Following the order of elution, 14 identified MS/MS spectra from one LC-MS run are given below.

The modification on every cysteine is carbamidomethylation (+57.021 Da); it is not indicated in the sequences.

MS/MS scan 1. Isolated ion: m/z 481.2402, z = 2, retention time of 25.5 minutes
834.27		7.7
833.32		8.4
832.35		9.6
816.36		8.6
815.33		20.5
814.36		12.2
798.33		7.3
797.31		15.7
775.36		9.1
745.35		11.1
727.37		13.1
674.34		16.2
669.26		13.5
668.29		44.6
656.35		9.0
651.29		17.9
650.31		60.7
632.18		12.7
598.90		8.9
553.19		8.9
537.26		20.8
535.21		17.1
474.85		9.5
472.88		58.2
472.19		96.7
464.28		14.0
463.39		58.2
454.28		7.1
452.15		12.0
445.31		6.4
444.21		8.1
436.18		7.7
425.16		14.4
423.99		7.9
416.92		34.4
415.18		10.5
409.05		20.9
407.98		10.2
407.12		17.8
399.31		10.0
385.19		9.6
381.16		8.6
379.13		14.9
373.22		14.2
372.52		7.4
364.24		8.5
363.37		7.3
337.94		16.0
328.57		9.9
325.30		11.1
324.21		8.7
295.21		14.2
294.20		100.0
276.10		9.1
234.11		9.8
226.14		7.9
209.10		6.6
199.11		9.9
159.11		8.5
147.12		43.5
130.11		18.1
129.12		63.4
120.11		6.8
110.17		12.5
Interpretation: ESAHKDFK
Est. probability: 99%
Ion assignments:
- imm H, 110.17
- imm F, 120.11
- y_1-H2O, 129.12
- y_1, 147.12
- b_2-H2O, 199.11
- y_2-H2O, 276.10
- y_2, 294.20
- y_6(2+), 373.22
- b_4-H2O, 407.12
- y_3, 409.05
- y_7(2+), 416.92
- b_4, 425.16
- p-H2O(2+), 472.19
- b_5-H2O, 535.21
- y_4, 537.26
- b_5, 553.19
- b_6-H2O, 650.31
- y_5-H2O, 656.35
- b_6, 668.29
- b_6 13C, 669.26
- y_5, 674.34
- y_6-H2O, 727.37
- y_6, 745.35
- b_7-H2O, 797.31
- y_7-H2O, 814.36
- b_7, 815.33
- b_7 13C, 816.36
- y_7, 832.35

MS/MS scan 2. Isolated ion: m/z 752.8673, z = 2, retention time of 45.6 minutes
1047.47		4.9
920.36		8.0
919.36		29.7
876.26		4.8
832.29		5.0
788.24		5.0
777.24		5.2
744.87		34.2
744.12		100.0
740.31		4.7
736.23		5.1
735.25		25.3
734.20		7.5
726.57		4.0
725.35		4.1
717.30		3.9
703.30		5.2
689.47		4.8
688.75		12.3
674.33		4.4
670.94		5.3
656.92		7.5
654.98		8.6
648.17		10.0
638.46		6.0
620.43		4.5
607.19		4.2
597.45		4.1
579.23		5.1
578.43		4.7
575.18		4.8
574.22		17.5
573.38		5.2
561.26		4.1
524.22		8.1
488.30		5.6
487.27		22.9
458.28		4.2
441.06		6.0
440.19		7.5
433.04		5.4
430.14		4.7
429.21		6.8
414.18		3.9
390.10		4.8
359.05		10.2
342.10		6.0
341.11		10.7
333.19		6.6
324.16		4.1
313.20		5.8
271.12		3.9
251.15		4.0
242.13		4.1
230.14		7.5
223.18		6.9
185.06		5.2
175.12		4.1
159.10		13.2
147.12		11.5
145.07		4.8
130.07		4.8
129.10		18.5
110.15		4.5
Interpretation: QTEVKSEESPGWK
Est. probability: 99%
Ion assignments:
- y_1-H2O, 129.10
- y_1, 147.12
- imm W, 159.10
- b_2, 230.14
- y_2, 333.19
- b_3-H2O, 341.11
- b_3, 359.05
- y_3, 390.10
- b_4-H2O, 440.19
- b_4, 458.28
- y_4, 487.27
- y_4 13C, 488.30
- y_9(2+), 524.22
- y_5, 574.22
- y_5 13C, 575.18
- y_12(2+), 688.75
- y_6, 703.30
- p-H2O(2+), 744.12
- y_7, 832.29
- y_8, 919.36
- y_8 13C, 920.36
- y_9, 1047.47

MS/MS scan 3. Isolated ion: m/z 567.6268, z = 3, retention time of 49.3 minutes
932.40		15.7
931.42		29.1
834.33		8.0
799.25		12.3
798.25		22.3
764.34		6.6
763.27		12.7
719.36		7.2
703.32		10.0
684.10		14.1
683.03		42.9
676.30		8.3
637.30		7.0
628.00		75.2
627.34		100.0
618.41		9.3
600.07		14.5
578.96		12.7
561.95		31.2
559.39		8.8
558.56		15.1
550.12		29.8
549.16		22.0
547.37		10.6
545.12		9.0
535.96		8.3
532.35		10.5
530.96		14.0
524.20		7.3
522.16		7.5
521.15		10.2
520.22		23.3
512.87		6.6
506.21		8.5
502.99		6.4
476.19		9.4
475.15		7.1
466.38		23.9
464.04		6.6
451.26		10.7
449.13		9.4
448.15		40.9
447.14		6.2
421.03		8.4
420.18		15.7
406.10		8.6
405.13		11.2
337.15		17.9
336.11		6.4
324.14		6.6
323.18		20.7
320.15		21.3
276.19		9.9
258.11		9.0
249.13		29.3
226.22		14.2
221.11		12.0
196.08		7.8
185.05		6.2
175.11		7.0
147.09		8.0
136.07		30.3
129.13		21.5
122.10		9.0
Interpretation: (pyro)-QHAQPPKPASESSVVR
Est. probability: 99%
Ion assignments:
- y_1, 175.11
- a_2, 221.11
- b_2, 249.13
- b_3, 320.15
- a_4, 420.18
- b_4, 448.15
- b_4 13C, 449.13
- y_9(2+), 466.38
- b_5, 545.12
- y_5, 547.37
- p-H2O(3+), 561.95
- y_11(2+), 578.96
- y_12(2+), 627.34
- y_6, 676.30
- y_7, 763.27
- y_7 13C, 764.34
- y_8, 834.33
- y_9, 931.42
- y_9 13C, 932.40

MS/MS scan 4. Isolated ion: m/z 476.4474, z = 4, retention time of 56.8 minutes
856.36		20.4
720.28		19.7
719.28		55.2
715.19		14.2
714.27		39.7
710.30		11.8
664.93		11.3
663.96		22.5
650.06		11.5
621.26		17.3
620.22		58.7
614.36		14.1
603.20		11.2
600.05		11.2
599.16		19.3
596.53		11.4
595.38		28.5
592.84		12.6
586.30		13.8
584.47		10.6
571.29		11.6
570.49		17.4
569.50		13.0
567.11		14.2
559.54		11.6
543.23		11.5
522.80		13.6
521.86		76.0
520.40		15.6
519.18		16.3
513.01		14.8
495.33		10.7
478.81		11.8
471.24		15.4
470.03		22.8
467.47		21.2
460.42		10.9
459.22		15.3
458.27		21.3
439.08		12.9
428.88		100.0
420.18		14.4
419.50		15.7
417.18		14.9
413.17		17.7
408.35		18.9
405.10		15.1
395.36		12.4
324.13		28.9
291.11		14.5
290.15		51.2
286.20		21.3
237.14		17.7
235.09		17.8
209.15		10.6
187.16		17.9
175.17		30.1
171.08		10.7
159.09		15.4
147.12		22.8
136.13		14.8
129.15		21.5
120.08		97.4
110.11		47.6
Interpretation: DCHGEDFSVHVTNDDR
Est. probability: 99%
Ion assignments:
- imm H, 110.11
- imm F, 120.08
- y_1, 175.17
- y_2, 290.15
- y_3, 405.10
- b_3, 413.17
- y_7(2+) or b_11(3+), 428.88
- b_4, 470.03
- y_4, 519.18
- y_9(2+), 521.86
- b_10(2+), 592.84
- y_10(2+), 595.38
- b_5, 599.16
- y_5-NH3, 603.20
- y_5, 620.22
- y_5 13C, 621.26
- b_6, 714.27
- b_6 13C, 715.19
- y_6, 719.28
- y_6 13C, 720.28
- y_7, 856.36

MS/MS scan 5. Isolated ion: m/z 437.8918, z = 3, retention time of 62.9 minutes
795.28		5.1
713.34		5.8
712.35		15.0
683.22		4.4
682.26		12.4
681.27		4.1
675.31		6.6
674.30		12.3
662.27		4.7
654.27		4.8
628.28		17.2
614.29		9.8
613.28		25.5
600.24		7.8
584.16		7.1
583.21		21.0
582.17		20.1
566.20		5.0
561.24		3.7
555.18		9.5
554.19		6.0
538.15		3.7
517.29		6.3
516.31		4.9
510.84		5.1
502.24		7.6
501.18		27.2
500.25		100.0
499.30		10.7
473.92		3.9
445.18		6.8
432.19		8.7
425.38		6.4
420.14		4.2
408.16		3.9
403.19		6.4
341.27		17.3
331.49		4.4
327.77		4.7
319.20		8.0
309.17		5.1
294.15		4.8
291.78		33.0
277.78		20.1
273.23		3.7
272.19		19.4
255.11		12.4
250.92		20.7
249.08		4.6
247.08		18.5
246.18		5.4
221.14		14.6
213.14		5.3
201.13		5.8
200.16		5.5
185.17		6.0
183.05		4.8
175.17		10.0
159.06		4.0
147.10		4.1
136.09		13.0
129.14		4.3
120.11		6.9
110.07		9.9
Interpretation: QYNGHVLPMPR
Est. probability: 99%
Ion assignments:
- imm H, 110.07
- imm Y, 136.09
- y_1, 175.17
- y_2-NH3, 255.11
- y_2, 272.19
- b_5-H2O(2+), 291.78
- b_6-H2O(2+) or y_9(3+), 341.27
- y_3, 403.19
- y_7(2+), 425.38
- p-H2O(3+), 432.19
- y_4, 500.25
- y_4 13C, 501.18
- y_9(2+), 510.84
- b_5-H2O, 582.17
- b_5, 600.24
- y_5, 613.28
- y_5 13C, 614.29
- b_6-H2O, 681.27
- b_6-NH3, 682.26
- b_6-NH3 13C, 683.22
- y_6, 712.35
- y_6 13C, 713.34

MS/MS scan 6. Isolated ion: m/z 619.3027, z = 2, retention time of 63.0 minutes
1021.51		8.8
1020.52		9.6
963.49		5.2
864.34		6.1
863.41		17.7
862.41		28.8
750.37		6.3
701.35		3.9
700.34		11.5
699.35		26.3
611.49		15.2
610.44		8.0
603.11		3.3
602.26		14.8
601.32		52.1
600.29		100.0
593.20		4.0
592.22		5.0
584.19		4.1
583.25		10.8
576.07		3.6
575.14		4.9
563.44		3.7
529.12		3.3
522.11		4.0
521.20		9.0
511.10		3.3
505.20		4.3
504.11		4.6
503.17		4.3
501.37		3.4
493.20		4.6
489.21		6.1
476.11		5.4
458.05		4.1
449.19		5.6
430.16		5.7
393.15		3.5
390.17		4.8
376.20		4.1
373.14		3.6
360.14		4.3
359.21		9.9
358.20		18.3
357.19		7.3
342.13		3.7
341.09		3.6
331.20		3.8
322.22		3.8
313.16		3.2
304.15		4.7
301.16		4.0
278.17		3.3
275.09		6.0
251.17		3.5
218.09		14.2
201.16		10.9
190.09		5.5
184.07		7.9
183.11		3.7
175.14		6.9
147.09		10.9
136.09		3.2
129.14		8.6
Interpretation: GCGTYVPLSQR
Est. probability: 99%
Ion assignments:
- imm Y, 136.09
- y_1, 175.14
- a_2, 190.09
- b_2, 218.09
- b_3, 275.09
- b_4-H2O, 358.20
- y_3-NH3, 373.14
- b_4, 376.20
- y_3, 390.17
- y_4, 503.17
- b_5-H2O, 521.20
- b_5-H2O 13C, 522.11
- y_5-NH3, 583.25
- y_5-NH3 13C, 584.19
- y_5, 600.29
- y_5 13C, 601.32
- y_6, 699.35
- y_6 13C, 700.34
- y_7, 862.41
- y_7 13C, 863.41
- y_8, 963.49
- y_9, 1020.52

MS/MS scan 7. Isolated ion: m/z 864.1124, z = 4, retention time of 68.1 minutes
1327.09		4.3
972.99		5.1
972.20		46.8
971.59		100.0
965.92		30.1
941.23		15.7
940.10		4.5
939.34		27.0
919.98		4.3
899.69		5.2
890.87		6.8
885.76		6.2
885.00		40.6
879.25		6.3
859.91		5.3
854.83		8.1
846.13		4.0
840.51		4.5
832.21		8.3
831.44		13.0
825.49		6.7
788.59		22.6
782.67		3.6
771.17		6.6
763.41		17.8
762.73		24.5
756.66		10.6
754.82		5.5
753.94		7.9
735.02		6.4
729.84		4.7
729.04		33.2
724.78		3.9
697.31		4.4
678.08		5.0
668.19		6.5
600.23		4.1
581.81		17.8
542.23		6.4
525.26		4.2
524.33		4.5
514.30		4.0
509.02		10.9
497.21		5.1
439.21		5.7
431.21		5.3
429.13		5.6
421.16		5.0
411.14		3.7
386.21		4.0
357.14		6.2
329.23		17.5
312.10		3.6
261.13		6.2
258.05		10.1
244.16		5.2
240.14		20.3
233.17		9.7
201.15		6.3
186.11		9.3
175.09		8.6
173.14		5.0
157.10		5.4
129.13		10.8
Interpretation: LSGVGQPYCECNSGFTGDSCDREISCRGER
Est. probability: 99%
Ion assignments:
- y_1-H2O, 157.10
- a_2, 173.14
- y_1, 175.09
- b_2, 201.15
- b_3-H2O, 240.14
- b_3, 258.05
- a_4, 329.23
- b_4, 357.14
- y_7(2+), 439.21
- b_6-H2O, 524.33
- b_6, 542.23
- y_9(2+), 581.81
- y_19-H2O(3+), 729.04
- y_12(2+), 762.73
- y_20(3+), 788.59
- y_21(3+), 831.44
- y_22(3+), 885.00
- y_23(3+), 939.34
- y_24(3+), 971.59

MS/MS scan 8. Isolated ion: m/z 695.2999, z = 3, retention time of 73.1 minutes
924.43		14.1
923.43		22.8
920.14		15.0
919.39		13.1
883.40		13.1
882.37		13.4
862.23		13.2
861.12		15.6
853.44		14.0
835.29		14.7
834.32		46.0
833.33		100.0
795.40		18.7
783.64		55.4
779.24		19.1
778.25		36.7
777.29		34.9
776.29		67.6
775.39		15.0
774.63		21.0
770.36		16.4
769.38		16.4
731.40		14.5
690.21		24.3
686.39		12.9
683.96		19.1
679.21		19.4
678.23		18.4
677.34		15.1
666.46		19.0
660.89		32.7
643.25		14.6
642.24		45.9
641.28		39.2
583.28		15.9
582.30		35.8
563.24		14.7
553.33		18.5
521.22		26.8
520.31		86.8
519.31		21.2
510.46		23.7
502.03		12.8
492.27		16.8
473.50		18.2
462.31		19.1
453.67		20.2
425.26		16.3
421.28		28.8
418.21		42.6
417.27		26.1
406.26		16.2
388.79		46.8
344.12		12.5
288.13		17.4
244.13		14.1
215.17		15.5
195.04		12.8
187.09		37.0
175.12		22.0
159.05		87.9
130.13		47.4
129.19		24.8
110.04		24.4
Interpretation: KGSECSEWTWGPCTPSSK
Est. probability: 90%
Ion assignments:
- imm W, 159.05
- y_7(2+), 388.79
- y_8(2+), 417.27
- y_4, 418.21
- y_9(2+), 510.46
- y_5, 519.31
- y_6, 679.21
- y_7, 776.29
- y_7 13C, 777.29
- b_7, 778.25
- b_7 13C, 779.24
- b_13(2+), 783.64
- y_8, 833.33
- y_8 13C, 834.32
- b_15(2+), 882.37

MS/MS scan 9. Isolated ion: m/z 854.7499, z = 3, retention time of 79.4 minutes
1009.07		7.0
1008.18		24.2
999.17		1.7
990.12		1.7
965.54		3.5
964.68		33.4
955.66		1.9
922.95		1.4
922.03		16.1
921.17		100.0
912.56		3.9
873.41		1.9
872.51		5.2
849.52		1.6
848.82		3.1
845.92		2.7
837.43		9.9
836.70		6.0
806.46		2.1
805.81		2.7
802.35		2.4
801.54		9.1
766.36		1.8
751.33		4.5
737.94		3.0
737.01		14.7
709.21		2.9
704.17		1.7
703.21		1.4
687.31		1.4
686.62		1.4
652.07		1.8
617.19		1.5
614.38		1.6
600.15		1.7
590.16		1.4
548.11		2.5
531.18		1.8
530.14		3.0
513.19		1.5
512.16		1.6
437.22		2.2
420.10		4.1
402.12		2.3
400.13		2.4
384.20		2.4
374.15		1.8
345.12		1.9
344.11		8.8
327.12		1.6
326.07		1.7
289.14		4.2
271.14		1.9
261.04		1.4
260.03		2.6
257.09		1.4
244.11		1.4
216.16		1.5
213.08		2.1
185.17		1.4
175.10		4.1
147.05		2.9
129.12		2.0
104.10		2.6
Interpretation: SSGGMQSSPAAEGLARPQVPSSSAFR
Est. probability: 90%
Ion assignments:
- imm M, 104.10
- a_2, 147.05
- b_4, 289.14
- b_5-H2O, 402.12
- b_5, 420.10
- b_6-H2O, 530.14
- b_6, 548.11
- y_14(2+), 737.01
- y_7, 751.33
- y_15(2+), 801.54
- y_16(2+), 837.43
- y_17(2+), 872.51
- y_18(2+), 921.17
- y_19(2+), 964.68
- y_20(2+), 1008.18

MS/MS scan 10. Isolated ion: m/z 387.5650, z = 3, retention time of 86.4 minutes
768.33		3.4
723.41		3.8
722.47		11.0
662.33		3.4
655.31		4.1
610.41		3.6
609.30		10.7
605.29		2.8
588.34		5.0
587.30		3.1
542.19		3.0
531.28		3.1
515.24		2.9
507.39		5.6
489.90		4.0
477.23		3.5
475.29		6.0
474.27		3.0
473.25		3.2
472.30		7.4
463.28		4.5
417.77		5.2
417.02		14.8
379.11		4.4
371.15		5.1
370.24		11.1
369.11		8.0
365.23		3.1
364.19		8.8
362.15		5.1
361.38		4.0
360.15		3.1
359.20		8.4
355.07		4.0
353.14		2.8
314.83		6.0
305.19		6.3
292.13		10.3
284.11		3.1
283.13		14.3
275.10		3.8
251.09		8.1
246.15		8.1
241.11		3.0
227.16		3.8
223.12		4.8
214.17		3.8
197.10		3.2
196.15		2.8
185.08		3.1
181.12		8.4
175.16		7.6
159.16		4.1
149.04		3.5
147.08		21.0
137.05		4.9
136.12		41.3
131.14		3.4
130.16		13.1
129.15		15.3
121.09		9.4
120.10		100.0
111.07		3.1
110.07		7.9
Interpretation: FYQIHLLVK
Est. probability: 99%
Ion assignments:
- imm H, 110.07
- imm F, 120.10
- y_1-H2O, 129.15
- imm Y, 136.12
- y_1, 147.08
- y_2, 246.15
- a_2, 283.13
- y_5(2+), 305.19
- y_3, 359.20
- y_4, 472.30
- y_4 13C, 473.25
- y_8(2+), 507.39
- y_5, 609.30
- y_5 13C, 610.41
- y_6, 722.47
- y_6 13C, 723.41

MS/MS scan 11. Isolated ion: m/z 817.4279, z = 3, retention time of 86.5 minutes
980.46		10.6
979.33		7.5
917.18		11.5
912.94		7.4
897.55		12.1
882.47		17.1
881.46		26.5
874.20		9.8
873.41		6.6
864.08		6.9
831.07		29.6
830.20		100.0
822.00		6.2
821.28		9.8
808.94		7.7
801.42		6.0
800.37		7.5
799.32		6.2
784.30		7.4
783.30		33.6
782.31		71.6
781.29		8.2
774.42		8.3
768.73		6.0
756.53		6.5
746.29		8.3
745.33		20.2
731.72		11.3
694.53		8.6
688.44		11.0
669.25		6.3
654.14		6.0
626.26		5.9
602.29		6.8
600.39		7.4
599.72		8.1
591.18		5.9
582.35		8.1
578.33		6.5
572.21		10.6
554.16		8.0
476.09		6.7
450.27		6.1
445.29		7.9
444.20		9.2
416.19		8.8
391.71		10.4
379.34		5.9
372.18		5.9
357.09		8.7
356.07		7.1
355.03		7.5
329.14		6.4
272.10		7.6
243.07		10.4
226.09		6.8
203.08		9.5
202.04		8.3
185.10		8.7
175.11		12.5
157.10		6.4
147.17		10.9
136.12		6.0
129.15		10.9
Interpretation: TTSGTGLSSPPLAAQTVVPLQHCK
Est. probability: 90%
Ion assignments:
- y_1-H2O, 129.15
- y_1, 147.17
- a_2, 175.11
- b_2-H2O, 185.10
- b_2, 203.08
- b_3-H2O, 272.10
- b_4-H2O, 329.14
- y_6(2+), 391.71
- y_3, 444.20
- y_4, 572.21
- b_9-H2O, 774.42
- y_14(2+), 781.29
- y_6, 782.31
- y_6 13C, 783.30
- y_15(2+), 830.20
- y_16(2+), 873.41
- y_7, 881.46
- y_7 13C, 882.47
- y_17(2+), 917.18
- y_8, 980.46

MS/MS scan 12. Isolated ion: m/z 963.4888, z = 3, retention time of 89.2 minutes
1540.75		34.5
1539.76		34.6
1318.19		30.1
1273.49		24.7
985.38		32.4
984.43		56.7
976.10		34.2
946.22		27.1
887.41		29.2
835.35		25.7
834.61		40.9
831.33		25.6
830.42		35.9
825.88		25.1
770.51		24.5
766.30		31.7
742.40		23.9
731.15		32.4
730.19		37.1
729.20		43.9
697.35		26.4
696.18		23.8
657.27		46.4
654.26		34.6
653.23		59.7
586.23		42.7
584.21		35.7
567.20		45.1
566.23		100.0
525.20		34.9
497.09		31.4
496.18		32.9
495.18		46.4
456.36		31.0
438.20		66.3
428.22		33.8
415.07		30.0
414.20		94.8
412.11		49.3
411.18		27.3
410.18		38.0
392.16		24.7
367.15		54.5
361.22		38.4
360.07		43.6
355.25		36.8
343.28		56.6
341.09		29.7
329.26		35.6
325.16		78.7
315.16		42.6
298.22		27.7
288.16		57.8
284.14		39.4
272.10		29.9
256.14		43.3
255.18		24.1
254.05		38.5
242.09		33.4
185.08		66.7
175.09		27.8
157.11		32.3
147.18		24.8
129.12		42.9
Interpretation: LAASLQISPGPWKPSGGQEPTEAGDAAPR
Est. probability: 99%
Ion assignments:
- a_2 or y_1-H2O, 157.11
- y_1, 175.09
- b_2, 185.08
- b_3, 256.14
- y_2, 272.10
- y_3-H2O or b_4-H2O, 325.16
- y_7(2+), 329.26
- y_3 or b_4, 343.28
- y_4, 414.20
- y_4 13C, 415.07
- b_5-H2O, 438.20
- b_5, 456.36
- b_6, 584.21
- y_6, 586.23
- y_7, 657.27
- b_7, 697.35
- y_16(2+), 770.51
- y_17-NH3(2+) or y_17-H2O(2+), 825.88
- y_17(2+), 834.61
- y_9, 887.41
- y_19(2+), 976.10
- y_10, 984.43
- y_10 13C, 985.38
- b_26(2+) or y_25(2+), 1273.49
- y_16, 1539.76
- y_16 13C, 1540.75

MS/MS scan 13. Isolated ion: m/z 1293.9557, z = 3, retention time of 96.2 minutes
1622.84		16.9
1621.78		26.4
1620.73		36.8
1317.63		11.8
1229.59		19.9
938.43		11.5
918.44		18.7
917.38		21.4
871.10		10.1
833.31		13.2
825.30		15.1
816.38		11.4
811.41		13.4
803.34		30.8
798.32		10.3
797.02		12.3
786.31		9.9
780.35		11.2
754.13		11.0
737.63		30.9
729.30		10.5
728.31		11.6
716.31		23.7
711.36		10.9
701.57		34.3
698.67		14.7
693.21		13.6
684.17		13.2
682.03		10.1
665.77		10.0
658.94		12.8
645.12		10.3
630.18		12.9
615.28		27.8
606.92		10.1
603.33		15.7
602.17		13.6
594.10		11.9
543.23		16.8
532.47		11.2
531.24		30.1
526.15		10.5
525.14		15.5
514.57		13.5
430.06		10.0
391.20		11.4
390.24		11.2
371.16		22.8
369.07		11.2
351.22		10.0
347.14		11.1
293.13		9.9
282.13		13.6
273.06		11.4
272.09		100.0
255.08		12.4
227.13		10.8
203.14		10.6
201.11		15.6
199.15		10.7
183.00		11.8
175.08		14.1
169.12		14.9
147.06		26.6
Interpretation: LLYEIQNRDEQAFPALSSSSVSQSPSQNSNACVPR
Est. probability: 90%
Ion assignments:
- y_1, 175.08
- a_2, 199.15
- b_2, 227.13
- y_2-NH3, 255.08
- y_2, 272.09
- y_3, 371.16
- b_3, 390.24
- y_4, 531.24
- y_5, 602.17
- y_11(2+) or b_5-NH3, 615.28
- y_12(2+), 658.94
- b_11(2+), 701.57
- y_6, 716.31
- b_12(2+), 737.63
- y_7-NH3, 786.31
- y_7, 803.34
- y_8, 917.38
- y_11, 1229.59
- b_24-NH3(2+) or b_24-H2O(2+), 1317.63
- b_13, 1620.73
- b_13 13C, 1621.78

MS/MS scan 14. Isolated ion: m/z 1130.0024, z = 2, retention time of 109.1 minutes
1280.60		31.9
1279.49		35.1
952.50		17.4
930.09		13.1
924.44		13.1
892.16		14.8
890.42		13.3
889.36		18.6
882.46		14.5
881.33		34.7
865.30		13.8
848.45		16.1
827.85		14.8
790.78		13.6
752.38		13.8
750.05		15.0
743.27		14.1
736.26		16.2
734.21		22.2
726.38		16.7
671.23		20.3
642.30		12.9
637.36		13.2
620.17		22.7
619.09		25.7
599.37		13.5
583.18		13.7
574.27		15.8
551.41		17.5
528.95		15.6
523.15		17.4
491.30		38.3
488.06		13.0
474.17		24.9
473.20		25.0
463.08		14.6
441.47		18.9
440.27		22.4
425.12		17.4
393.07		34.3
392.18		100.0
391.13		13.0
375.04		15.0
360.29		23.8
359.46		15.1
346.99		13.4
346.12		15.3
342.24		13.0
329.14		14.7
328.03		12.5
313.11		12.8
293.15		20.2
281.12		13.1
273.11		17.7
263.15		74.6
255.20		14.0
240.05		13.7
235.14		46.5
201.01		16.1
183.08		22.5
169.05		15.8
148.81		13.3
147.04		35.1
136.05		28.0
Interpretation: VYEVMNEDPETAFCTLANR
Est. probability: 99%
Ion assignments:
- imm Y, 136.05
- a_2, 235.14
- b_2, 263.15
- y_3-H2O, 342.24
- y_3, 360.29
- b_3, 392.18
- b_3 13C, 393.07
- a_4, 463.08
- y_4 or b_4-H2O, 473.20
- b_4, 491.30
- y_5, 574.27
- y_6, 734.21
- b_6, 736.26
- b_7-NH3, 848.45
- b_7, 865.30
- y_7, 881.33
- y_7 13C, 882.46
- y_8, 952.50
- y_11, 1279.49
- y_11 13C, 1280.60

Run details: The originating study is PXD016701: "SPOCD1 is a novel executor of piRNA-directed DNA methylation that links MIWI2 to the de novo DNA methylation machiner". Sample organism: Mus musculus. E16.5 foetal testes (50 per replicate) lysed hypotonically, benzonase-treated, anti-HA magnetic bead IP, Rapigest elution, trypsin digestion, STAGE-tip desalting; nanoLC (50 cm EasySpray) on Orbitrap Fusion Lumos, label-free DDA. Recorded for this sample: material: foetal testis; time: embryonic day 16.5; genotype: Spocd1 HA-tagged (Spocd1HA/+); treatment: benzonase; extract: anti-HA immunoprecipitation. The protein sample was treated with trypsin for digestion. Instrument used: Orbitrap Fusion Lumos. Fragmentation used: HCD. Fragment masses are of low resolution, good to about 0.5 m/z.